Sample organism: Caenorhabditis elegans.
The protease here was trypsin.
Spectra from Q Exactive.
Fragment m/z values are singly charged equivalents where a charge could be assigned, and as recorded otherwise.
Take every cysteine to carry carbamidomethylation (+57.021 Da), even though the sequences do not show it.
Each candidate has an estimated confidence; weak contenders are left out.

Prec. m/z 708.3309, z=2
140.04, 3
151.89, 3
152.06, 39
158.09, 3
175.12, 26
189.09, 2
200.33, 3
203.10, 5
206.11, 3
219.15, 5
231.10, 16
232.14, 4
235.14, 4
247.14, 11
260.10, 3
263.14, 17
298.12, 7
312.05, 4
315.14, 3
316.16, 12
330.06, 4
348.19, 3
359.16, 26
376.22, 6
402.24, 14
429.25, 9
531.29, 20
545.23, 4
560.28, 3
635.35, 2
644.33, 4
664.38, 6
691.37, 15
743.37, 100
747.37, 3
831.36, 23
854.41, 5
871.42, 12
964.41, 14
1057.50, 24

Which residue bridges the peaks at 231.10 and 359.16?
The match is glutamine (Q): gap 128.06, residue mass 128.06.

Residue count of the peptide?
12 residues in total.

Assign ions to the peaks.
175.12 y1 | 402.24 y4 | 531.29 y5 | 743.37 y7 | 871.42 y8 | 1057.50 y9 | 231.10 b2 | 359.16 b3 | 545.23 b4 | 158.09 y1-NH3 | 315.14 y6-NH3²⁺ | 854.41 y8-NH3 | 203.10 a2

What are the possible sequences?
* TEQWQPDEGAVR, probability 99%

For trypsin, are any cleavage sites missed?
There are none.

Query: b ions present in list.
b2, b3 and b4.